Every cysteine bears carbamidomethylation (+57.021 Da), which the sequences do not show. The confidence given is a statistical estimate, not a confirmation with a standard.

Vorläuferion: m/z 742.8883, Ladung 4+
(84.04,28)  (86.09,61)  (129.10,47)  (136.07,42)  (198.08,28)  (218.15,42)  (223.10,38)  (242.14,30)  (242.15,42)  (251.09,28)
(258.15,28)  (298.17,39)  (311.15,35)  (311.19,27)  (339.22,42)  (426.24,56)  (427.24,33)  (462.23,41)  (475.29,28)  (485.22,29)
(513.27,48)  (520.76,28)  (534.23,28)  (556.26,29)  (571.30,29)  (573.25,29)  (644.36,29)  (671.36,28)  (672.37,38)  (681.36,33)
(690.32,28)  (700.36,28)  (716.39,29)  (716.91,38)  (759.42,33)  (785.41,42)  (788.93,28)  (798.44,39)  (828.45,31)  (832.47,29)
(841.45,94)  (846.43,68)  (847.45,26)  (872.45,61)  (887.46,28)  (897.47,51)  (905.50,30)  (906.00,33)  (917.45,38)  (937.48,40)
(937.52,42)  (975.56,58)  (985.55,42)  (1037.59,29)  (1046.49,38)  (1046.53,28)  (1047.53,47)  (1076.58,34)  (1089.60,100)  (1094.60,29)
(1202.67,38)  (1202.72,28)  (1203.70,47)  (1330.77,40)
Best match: SPLQSWFAELQSYTQLNFRPIEDAK [confident, 98%]
PTMs: none; Chemical formula: C136H202N34O41; Share of listed intensity explained: 48%; Cleavages seen: 17 of 24; Source protein: EGF domain-specific O-linked N-acetylglucosamine transferase (EOGT, Q5NDL2); Taxon: Homo sapiens
Explained peaks:
* 218.15 = y2
* 462.23 = y4
* 672.37 = y6
* 828.45 = y7
* 975.56 = y8
* 1089.60 = y9
* 1202.67 = y10
* 1330.77 = y11
* 716.39 = y12^2+
* 841.45 = y14^2+
* 905.50 = y15^2+
* 298.17 = b3
* 426.24 = b4
* 513.27 = b5
* 846.43 = b7
* 917.45 = b8
* 1046.49 = b9
* 644.36 = b11^2+
* 129.10 = y1-18
* 788.93 = y13-18^2+
* 832.47 = y14-18^2+
* 681.36 = b6-18
* 485.22 = a5
* 671.36 = a6
* 86.09 = immonium L/I
* 136.07 = immonium Y
* 847.45 = b7 iso1

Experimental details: The sample was sourced from Homo sapiens. Sample details: strain: TIG-120; material: dermal fibroblast cells. The digest was prepared with trypsin. MS used: TripleTOF 5600. Fragment tolerance: 0.5 m/z.